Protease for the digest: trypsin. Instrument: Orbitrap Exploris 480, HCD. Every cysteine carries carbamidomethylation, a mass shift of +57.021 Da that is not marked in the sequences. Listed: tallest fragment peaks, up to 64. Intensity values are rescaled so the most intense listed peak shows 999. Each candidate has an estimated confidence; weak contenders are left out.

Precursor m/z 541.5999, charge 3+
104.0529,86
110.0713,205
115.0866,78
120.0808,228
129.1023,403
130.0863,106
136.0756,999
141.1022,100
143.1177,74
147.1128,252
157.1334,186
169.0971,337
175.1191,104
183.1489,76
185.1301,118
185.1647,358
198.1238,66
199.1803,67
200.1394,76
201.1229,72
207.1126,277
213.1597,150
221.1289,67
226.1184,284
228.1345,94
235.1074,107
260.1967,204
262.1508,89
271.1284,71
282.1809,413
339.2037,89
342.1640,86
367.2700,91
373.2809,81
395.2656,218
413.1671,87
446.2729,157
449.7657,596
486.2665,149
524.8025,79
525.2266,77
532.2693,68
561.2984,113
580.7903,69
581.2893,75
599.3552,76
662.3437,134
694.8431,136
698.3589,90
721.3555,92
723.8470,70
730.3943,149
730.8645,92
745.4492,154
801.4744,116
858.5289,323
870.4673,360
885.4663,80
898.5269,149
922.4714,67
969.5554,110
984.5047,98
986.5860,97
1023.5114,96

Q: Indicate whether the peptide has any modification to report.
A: Yes. Mods: oxidation on M8.

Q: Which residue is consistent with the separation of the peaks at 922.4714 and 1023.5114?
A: The gap equals 101.0400 and corresponds to threonine (T), which has a residue mass of 101.0477.

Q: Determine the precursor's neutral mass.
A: 1621.778 Da, the result of (m/z minus 1.00728) times 3.

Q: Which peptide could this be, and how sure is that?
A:
- YADLHTIM[+15.9949]TDAISR, probability 99%

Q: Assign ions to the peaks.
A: [(104.0529, "imm M"), (110.0713, "imm H"), (136.0756, "imm Y"), (175.1191, "y1"), (207.1126, "a2"), (235.1074, "b2"), (262.1508, "y2"), (342.1640, "b6-H2O^2"), (446.2729, "y4"), (561.2984, "y5"), (580.7903, "y10^2"), (581.2893, "y10^2 13C"), (662.3437, "y6"), (694.8431, "y12^2"), (721.3555, "y13-H2O^2"), (922.4714, "y8"), (1023.5114, "y9")]

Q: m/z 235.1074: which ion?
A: The ion observed at m/z 235.1074 is b2. It represents the first 2 residues (YA), charge 1+.

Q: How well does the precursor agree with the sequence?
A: The theoretical m/z is 541.5996, which gives an error of +0.5 ppm.